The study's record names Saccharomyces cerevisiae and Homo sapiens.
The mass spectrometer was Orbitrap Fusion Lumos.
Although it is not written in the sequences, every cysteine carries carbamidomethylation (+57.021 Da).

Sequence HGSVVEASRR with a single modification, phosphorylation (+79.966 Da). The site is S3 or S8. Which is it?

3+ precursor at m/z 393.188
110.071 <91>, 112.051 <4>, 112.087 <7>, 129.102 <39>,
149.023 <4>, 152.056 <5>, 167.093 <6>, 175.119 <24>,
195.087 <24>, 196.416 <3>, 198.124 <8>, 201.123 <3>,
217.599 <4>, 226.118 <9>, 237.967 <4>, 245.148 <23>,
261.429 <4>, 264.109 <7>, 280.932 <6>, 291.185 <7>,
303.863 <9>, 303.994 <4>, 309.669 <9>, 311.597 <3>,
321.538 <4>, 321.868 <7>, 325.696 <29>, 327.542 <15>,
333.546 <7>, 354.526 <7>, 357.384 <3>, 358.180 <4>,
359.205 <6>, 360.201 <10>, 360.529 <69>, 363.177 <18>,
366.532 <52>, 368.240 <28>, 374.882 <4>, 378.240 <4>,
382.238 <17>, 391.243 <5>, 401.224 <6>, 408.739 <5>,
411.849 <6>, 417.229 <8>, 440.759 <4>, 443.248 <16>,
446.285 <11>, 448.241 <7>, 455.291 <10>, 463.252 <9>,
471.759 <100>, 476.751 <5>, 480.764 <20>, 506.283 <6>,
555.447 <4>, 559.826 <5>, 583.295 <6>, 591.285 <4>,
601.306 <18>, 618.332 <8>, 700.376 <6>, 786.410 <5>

Judged by y4(2+) at 245.148, y5(2+) at 309.669 and y5 at 618.332, the fit is to S3 and not to S8. The modification is on S3: HGS[Phospho]VVEASRR.

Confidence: firm, 99%
Matched peaks: 110.071 H immonium; 112.087 R-NH3 immonium; 167.093 a2; 175.119 y1; 195.087 b2; 245.148 y4(2+); 264.109 b3-H3PO4; 309.669 y5(2+); 359.205 y6(2+); 360.529 p-H3PO4(3+); 363.177 b4-H3PO4; 401.224 y3-NH3; 408.739 y7(2+); 443.248 y8-H3PO4(2+); 471.759 y9-H3PO4(2+); 591.285 b6-H3PO4; 601.306 y5-NH3; 618.332 y5; 700.376 y6-NH3